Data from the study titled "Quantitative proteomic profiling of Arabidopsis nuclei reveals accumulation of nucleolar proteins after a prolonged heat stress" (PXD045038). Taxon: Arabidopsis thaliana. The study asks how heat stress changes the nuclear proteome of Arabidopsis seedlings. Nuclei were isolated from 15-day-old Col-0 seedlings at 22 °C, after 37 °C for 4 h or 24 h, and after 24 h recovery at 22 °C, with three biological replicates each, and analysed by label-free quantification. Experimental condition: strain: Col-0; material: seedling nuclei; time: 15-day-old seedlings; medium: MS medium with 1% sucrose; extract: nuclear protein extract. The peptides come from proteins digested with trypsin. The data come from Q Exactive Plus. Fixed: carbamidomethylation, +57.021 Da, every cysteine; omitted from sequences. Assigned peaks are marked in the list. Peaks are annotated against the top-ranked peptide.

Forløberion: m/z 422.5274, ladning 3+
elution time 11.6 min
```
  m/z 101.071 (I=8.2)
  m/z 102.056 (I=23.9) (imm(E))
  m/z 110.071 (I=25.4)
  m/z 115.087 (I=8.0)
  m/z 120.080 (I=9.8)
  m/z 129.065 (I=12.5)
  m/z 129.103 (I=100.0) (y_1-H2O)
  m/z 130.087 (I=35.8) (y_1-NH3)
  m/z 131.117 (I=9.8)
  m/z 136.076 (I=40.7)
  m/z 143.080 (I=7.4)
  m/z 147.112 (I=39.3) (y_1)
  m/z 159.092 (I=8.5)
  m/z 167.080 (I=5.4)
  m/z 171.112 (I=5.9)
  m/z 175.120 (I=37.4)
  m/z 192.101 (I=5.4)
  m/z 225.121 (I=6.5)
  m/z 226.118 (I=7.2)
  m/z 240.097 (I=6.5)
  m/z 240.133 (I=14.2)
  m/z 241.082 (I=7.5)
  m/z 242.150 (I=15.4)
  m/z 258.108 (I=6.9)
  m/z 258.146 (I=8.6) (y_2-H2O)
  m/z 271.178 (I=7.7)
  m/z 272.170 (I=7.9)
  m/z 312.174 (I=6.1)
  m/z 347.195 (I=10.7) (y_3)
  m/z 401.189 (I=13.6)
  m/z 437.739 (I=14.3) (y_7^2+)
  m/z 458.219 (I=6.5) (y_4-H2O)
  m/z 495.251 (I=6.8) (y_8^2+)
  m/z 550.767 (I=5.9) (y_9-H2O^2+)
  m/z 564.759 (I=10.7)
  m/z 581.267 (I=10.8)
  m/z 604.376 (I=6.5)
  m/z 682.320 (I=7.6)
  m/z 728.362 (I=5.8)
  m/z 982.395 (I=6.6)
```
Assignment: M(+15.99)EDERIEAEK
Probability: 90%
Other possibilities: none
Mods: oxidation on M1
Theoretical neutral mass: 1264.5605 Da
Intensity explained: 43%
Cleavages seen: 4 of 9
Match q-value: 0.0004
Measured neutral mass: 1264.560 Da
Residues whose order the peaks leave open: M1-E2, E4-E7, A8-E9